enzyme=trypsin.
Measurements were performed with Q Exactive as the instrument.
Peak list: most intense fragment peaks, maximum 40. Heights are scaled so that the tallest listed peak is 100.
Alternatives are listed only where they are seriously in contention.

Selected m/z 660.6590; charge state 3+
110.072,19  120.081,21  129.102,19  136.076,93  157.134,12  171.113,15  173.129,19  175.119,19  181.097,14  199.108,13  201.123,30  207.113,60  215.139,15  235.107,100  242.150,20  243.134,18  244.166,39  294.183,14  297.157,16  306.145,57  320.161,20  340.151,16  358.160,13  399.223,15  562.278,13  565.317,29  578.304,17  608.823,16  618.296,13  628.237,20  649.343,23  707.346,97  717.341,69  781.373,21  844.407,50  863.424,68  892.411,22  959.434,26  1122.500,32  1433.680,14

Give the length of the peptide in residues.
Number of residues: 19.

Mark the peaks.
175.119: y1
707.346: y7
844.407: y8
959.434: y9
1122.500: y10
618.296: y11++
1433.680: y13
717.341: y13++
781.373: y15++
235.107: b2
306.145: b3
207.113: a2
171.113: internal LG
181.097: internal PT-H2O
199.108: internal PT
215.139: internal TL
242.150: internal ALG
110.072: imm. H
136.076: imm. Y

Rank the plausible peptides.
YAALGAPTLYDHPGSAYGR 99%